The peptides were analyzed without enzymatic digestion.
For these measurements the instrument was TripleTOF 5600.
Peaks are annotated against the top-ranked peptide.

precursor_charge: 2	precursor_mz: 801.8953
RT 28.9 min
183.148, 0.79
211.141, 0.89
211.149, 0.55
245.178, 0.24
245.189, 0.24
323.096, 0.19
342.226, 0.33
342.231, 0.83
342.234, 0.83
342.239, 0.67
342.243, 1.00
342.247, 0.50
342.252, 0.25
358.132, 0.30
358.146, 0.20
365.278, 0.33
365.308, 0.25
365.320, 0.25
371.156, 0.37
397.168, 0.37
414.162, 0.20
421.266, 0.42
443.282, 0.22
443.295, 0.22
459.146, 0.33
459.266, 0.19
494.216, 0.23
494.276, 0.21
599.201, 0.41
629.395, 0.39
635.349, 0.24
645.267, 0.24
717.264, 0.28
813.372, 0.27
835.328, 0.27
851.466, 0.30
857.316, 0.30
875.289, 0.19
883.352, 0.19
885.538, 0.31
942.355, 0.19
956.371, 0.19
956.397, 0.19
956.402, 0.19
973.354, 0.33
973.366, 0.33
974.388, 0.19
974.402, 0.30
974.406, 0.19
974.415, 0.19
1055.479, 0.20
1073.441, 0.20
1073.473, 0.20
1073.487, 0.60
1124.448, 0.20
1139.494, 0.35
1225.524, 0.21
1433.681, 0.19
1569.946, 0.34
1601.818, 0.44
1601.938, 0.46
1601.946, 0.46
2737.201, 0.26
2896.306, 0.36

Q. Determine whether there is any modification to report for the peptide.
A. Nope.

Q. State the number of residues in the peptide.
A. Residue count: 15.

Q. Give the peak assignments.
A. 245.189 y2 +LI | 342.239 y3 +P | 443.282 y4 +T | 629.395 y6 +VS | 358.132 b3 +NDQ | 717.264 b6 +EET | 974.406 b9 +TGV | 1073.473 b10 +V | 599.201 b5-17 | 857.316 b8-18 | 956.397 b9-18 | 1055.479 b10-18

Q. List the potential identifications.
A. NDQEETTGVVSTPLI
How sure: 99%
Alternatives: none in contention

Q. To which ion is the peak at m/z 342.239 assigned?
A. Peak at m/z 342.239, assigned y3: the last 3 residues (PLI), charge 1+.

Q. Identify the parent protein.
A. HLA class II histocompatibility antigen, DQ beta 1 chain (HLA-DQB1, P01920), residues 166 to 180.

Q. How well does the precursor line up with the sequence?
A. -1.5 ppm, based on a calculated m/z of 801.8965.